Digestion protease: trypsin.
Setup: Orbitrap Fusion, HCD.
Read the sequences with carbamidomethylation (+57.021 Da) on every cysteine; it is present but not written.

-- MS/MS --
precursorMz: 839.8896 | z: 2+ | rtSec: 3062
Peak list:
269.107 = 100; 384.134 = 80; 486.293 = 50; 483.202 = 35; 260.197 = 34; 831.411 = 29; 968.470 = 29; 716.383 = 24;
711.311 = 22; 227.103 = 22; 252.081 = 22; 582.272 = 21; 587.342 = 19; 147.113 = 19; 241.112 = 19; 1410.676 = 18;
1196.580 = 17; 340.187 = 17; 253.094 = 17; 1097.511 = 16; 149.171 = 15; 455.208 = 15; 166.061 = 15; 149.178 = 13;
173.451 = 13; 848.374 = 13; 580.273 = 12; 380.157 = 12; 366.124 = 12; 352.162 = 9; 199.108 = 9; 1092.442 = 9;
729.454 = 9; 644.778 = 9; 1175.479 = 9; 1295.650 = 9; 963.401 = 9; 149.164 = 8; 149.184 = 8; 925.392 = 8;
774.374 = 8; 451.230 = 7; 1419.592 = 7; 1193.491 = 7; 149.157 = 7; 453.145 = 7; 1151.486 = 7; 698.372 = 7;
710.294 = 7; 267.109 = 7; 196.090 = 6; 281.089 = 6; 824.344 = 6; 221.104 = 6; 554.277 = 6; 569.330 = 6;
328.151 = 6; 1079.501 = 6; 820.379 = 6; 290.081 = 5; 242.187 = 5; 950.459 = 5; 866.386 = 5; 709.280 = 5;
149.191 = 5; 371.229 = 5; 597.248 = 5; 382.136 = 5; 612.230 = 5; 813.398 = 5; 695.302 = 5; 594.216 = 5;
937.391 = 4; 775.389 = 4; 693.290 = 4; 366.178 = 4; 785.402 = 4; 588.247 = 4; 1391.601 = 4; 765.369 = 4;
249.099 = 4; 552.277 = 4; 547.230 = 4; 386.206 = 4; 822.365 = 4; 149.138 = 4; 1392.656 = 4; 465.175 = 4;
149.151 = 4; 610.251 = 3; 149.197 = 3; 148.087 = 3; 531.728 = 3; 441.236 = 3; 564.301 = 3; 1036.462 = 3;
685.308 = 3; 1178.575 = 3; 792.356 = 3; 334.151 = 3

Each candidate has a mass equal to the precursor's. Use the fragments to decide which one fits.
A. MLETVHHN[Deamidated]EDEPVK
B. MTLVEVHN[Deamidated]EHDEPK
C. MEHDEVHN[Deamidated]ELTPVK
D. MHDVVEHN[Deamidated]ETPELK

D, sequence MHDVVEHN[Deamidated]ETPELK.

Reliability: 99%
Peaks accounted for: 269.107 [b_2], 384.134 [b_3], 486.293 [y_4], 483.202 [b_4], 260.197 [y_2], 831.411 [y_7], 968.470 [y_8], 716.383 [y_6], 711.311 [b_6], 227.103 [int PE], 582.272 [b_5], 587.342 [y_5], 147.113 [y_1], 241.112 [a_2], 1410.676 [y_12], 1196.580 [y_10], 340.187 [int PEL], 253.094 [int HD], 1097.511 [y_9], 455.208 [a_4], 848.374 [b_7], 366.124 [b_3-H2O], 352.162 [int HDV], 199.108 [int TP], 1092.442 [b_9], 1175.479 [b_10-H2O], 1295.650 [y_11], 963.401 [b_8], 774.374 [y_13++], 451.230 [int HDVV], 1419.592 [b_12], 1193.491 [b_10], 698.372 [y_6-H2O], 710.294 [b_12++], 267.109 [int EH], 554.277 [a_5], 569.330 [y_5-H2O], 328.151 [int ETP], 1079.501 [y_9-H2O], 820.379 [a_7], 242.187 [y_2-H2O], 950.459 [y_8-H2O], 371.229 [y_3-H2O], 597.248 [b_10++], 382.136 [int EHN[Deamidated]], 813.398 [y_7-H2O], 366.178 [int VEH], 588.247 [b_10-H2O++], 765.369 [y_13-H2O++], 249.099 [int EH-H2O], 1392.656 [y_12-H2O], 441.236 [int TPEL], 1178.575 [y_10-H2O]